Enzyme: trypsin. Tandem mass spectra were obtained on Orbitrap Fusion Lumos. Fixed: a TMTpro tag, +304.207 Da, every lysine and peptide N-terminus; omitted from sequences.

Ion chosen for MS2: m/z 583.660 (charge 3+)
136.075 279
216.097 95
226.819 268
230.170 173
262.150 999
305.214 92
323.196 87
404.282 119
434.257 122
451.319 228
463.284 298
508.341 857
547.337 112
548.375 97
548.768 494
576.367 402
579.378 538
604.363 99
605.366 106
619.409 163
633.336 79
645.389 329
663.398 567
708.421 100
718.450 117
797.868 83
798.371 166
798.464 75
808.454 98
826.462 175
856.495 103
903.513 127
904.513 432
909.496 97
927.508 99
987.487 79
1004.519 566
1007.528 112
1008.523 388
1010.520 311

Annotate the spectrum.
451.319 (y1) | 508.341 (y2) | 579.378 (y3) | 708.421 (y4) | 463.284 (b2) | 576.367 (b3) | 663.398 (b4) | 826.462 (b5) | 927.508 (b6) | 645.389 (b4-H2O) | 808.454 (b5-H2O) | 909.496 (b6-H2O) | 548.375 (a3) | 798.464 (a5) | 216.097 (int TN) | 136.075 (Y immonium) | 305.214 (intact tag)

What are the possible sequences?
1) GTISYTNEAGK: 99%